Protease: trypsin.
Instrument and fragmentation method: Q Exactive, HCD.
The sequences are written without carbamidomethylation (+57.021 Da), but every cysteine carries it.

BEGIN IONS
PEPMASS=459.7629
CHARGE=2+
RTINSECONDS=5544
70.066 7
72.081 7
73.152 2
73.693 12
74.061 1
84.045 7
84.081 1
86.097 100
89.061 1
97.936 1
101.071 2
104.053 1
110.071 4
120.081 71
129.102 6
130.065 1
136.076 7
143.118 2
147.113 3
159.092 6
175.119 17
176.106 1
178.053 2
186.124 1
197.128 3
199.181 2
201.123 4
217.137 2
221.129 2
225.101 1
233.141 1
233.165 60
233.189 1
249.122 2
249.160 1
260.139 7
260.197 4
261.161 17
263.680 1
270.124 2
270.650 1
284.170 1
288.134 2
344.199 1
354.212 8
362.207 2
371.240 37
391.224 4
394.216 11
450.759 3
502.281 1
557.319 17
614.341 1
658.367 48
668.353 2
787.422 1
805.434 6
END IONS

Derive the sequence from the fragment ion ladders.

Converting the precursor at m/z 459.7629 (2+) to neutral mass gives 917.511 Da.

Here is the y series, read from the C-terminus and starting from water plus a proton (19.018):
y1 175.119: +156.101 = R
y3 371.240: +196.121 = a gap that may be P + V (this step gives no order)
y4 557.319: +186.079 = W
y5 658.367: +101.048 = T
y6 805.434: +147.067 = F
How far from the last y ion to MH+? 113.08 = L/I

b series, N-terminal residue first, counted from a proton (1.007):
b2 261.161: +260.154 = a gap that may be F + L/I (this step gives no order)
b3 362.207: +101.046 = T

Reading, N- to C-terminus: LFTW[gap 196.121]R (unresolved stretches are given as masses). Mass does not tell L from I, so L stands for either.

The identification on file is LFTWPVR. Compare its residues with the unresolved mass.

- PV: calculated 196.121, observed 196.121
The whole peptide comes to 917.512 Da, against 917.511 measured.

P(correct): 98%
Peak annotations: immonium L/I 86.10, immonium F 120.08, a2 233.17, y5 658.37, y3 371.24, y1 175.12, y4 557.32, b2 261.16, y6-H2O^2 394.22, y3-NH3 354.21, immonium P 70.07, internal-TW-CO 260.14, immonium V 72.08, y6 805.43, immonium W 159.09, internal-PV 197.13, parent-H2O^2 450.76, internal-FT 249.12, internal-TW 288.13, internal-TW-H2O 270.12, internal-FT-CO 221.13, b3 362.21, b3-H2O 344.20, y6-H2O 787.42, immonium T 74.06, y4-NH3^2 270.65